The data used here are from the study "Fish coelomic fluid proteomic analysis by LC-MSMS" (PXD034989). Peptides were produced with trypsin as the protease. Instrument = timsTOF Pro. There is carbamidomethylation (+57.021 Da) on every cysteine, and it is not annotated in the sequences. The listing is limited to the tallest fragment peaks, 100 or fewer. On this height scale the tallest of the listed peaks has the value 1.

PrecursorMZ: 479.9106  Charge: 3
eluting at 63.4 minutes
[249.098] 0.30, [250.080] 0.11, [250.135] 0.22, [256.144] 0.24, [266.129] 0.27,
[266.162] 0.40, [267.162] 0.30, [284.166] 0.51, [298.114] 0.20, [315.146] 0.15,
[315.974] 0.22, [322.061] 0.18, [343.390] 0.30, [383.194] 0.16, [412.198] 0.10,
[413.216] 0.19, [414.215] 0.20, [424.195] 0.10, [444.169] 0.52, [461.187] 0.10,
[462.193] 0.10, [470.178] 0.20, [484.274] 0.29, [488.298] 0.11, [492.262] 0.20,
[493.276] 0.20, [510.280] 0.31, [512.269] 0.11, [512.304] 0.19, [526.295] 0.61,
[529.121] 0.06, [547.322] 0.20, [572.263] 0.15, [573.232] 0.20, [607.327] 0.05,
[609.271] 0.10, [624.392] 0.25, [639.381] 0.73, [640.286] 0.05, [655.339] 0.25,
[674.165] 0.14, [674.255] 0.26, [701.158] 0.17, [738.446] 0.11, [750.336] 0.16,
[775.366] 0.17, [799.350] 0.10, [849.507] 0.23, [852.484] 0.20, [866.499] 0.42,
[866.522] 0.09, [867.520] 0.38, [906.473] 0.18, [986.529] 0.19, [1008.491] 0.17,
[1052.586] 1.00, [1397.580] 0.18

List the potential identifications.
- GACPWQVLLEHK: fairly high, 90%

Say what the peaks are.
284.166: y2
412.198: PWQ internal
413.216: y3
444.169: CPW internal
493.276: LLEH internal
526.295: y4
639.381: y5
655.339: y10^2
738.446: y6
799.350: b7
866.499: y7
1008.491: b9-NH3
1052.586: y8

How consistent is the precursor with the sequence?
With a calculated m/z of 479.9151, the error comes to -9.4 ppm.

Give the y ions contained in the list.
y2, y3, y4, y5, y6, y7, y8 and y10.